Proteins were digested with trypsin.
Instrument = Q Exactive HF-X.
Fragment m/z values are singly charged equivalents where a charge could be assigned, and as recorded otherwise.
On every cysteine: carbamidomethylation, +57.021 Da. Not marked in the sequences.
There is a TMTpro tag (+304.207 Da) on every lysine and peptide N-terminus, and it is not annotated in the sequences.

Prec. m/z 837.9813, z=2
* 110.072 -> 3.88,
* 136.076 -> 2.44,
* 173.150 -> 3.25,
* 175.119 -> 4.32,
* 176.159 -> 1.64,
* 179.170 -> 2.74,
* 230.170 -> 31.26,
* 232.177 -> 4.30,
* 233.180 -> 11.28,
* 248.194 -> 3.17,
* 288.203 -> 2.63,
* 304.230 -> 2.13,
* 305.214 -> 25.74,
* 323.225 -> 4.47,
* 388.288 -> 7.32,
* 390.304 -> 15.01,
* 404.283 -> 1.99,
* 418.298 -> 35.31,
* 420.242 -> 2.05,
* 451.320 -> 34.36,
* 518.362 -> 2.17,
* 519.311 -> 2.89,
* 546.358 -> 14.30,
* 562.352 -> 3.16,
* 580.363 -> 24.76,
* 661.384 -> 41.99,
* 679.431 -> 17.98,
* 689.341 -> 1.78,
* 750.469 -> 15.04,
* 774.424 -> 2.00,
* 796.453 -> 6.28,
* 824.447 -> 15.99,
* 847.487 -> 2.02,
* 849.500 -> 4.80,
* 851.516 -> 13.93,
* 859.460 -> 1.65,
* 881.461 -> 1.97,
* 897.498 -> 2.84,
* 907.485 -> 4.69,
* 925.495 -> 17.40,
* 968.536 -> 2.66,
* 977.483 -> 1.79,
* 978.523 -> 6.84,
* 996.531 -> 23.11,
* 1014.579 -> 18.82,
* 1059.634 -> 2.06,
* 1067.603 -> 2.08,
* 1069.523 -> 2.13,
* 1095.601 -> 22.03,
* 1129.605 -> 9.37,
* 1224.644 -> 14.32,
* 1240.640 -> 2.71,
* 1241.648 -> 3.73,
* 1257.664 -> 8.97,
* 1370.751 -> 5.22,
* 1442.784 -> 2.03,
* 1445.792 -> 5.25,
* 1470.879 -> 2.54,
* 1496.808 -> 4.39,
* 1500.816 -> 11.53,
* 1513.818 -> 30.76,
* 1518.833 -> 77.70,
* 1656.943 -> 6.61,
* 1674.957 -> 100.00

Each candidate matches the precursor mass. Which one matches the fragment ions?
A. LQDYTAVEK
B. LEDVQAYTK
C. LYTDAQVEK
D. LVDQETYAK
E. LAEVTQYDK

It's A: LQDYTAVEK.

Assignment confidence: 0.99
Labelled peaks:
451.32  y1+
580.36  y2+
679.43  y3+
750.47  y4+
851.52  y5+
1014.58  y6+
1129.61  y7+
1257.66  y8+
418.30  b1+
546.36  b2+
661.38  b3+
824.45  b4+
925.50  b5+
996.53  b6+
1095.60  b7+
1224.64  b8+
562.35  y2-H2O+
1240.64  y8-NH3+
907.49  b5-H2O+
978.52  b6-H2O+
390.30  a1+
518.36  a2+
796.45  a4+
897.50  a5+
968.54  a6+
1067.60  a7+
1674.96  p+
136.08  imm Y
305.21  whole tag
1241.65  y8-NH3+ 13C